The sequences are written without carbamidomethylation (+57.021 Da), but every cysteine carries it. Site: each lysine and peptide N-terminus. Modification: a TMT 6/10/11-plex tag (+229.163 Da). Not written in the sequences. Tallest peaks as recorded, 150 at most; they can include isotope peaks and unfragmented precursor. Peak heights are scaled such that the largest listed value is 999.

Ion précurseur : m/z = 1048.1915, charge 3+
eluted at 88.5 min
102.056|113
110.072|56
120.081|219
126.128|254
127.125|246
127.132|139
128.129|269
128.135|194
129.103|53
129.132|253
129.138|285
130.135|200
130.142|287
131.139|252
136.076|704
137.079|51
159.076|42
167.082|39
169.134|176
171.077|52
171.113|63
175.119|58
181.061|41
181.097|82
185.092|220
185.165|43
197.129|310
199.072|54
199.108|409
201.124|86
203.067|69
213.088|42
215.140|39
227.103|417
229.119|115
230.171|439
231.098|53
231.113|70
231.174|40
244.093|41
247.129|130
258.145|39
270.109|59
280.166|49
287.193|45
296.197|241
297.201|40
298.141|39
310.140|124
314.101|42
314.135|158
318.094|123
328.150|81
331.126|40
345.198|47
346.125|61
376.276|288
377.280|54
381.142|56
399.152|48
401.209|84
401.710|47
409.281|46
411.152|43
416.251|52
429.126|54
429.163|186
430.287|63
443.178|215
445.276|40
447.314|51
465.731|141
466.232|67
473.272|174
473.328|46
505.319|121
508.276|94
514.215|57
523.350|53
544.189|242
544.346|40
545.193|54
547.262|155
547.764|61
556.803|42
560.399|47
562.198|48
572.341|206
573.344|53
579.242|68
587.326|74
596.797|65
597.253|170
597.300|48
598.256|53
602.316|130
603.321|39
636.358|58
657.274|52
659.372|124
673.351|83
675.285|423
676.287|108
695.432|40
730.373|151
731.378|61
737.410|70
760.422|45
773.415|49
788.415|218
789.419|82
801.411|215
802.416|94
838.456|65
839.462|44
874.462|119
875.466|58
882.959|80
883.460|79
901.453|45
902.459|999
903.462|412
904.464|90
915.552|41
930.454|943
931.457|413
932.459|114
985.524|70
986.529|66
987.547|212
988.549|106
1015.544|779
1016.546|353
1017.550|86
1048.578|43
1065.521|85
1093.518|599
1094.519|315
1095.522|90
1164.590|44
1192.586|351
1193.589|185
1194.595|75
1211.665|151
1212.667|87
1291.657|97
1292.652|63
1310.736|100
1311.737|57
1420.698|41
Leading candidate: GWVSENIPVVITTEPTEDATVPESDDL [90%]
Modifications: only the fixed ones | Molecular formula: C135[13C]4H217N30[15N]O51 | Intensity explained: 48% | Source protein: Myozenin-2 (Myoz2, Q9JJW5) | Position in protein: 238-264 | Taxon: Mus musculus
Annotated peaks: 247.13 = y2, 675.29 = y6, 287.19 = b1, 473.27 = b2, 572.34 = b3, 659.37 = b4, 788.42 = b5, 902.46 = b6, 1015.54 = b7, 1211.67 = b9, 1310.74 = b10, 229.12 = y2-H2O, 657.27 = y6-H2O, 445.28 = a2, 544.35 = a3, 760.42 = a5, 874.46 = a6, 987.55 = a7, 296.20 = internal PVV, 310.14 = internal TEP-H2O, 314.14 = internal PES, 318.09 = internal SDD, 328.15 = internal TEP, 331.13 = internal SEN, 346.13 = internal TED, 409.28 = internal IPVV, 429.16 = internal PESD, 443.18 = internal PTED, 514.22 = internal PTEDA, 544.19 = internal PESDD, 102.06 = immonium E, 230.17 = intact tag, 126.13 = reporter, 127.13 = reporter, 127.13 = reporter, 128.13 = reporter, 128.14 = reporter, 129.13 = reporter, 129.14 = reporter, 130.14 = reporter, 130.14 = reporter, 131.14 = reporter, 231.17 = intact tag isotope, 297.20 = internal PVV isotope, 545.19 = internal PESDD isotope, 573.34 = b3 isotope, 676.29 = y6 isotope, 789.42 = b5 isotope, 875.47 = a6 isotope, 903.46 = b6 isotope, 904.46 = b6 2nd isotope, 988.55 = a7 isotope, 1016.55 = b7 isotope, 1017.55 = b7 2nd isotope, 1212.67 = b9 isotope, 1311.74 = b10 isotope

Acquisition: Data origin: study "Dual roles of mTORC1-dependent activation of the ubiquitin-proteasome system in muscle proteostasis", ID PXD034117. The sample was taken from Mus musculus. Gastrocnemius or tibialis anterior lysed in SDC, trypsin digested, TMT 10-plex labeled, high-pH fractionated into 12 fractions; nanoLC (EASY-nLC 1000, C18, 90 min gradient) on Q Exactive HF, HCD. Experimental condition: material: skeletal muscle. The proteins had been digested by trypsin. Analysis was carried out on Q Exactive HF.